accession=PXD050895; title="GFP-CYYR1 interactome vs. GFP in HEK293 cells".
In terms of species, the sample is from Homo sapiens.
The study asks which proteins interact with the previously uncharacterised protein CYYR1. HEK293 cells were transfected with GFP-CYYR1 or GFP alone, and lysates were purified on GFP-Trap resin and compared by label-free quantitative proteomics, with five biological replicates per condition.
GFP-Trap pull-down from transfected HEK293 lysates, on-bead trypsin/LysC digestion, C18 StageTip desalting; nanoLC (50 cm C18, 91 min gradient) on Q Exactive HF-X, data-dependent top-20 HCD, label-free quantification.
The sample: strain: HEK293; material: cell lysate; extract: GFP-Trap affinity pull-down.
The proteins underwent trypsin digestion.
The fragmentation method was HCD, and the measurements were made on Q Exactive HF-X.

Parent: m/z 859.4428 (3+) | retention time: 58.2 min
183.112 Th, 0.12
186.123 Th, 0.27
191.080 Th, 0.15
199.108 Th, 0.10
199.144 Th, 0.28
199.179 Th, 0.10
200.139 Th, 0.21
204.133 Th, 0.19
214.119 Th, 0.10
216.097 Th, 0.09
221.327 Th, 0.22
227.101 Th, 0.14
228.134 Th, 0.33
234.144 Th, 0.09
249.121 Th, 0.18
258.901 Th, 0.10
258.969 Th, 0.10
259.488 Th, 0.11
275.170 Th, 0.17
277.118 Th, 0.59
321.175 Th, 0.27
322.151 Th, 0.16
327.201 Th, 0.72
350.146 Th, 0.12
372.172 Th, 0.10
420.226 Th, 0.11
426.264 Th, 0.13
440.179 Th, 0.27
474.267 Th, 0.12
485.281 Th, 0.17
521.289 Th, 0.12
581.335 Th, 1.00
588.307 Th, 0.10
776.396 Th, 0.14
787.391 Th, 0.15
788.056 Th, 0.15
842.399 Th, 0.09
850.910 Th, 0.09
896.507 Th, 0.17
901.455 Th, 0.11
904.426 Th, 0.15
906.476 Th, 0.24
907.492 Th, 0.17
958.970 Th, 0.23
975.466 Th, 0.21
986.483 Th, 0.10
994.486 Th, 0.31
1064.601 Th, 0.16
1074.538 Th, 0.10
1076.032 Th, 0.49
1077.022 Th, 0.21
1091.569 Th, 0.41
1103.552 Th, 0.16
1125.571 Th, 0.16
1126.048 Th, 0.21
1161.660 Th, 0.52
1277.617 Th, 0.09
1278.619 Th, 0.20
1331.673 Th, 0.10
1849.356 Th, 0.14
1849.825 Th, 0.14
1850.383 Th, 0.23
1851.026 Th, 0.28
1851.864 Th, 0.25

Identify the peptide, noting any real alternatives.
- VVQVYADTQEINLKADSEVAQAGK, 99%

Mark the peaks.
327.201 -> b3, 1076.032 -> y20²⁺, 994.486 -> y19²⁺, 199.144 -> b2, 186.123 -> y2-H2O, 958.970 -> y18²⁺, 975.466 -> y10, 204.133 -> y2, 275.170 -> y3, 1125.571 -> y21²⁺, 1103.552 -> y11, 904.426 -> y9, 426.264 -> b4, 474.267 -> y5, 901.455 -> y17²⁺, 986.483 -> b9-H2O

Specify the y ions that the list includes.
y2, y3, y5, y9, y10, y11, y17, y18, y19, y20 and y21.

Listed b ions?
b2, b3 and b4.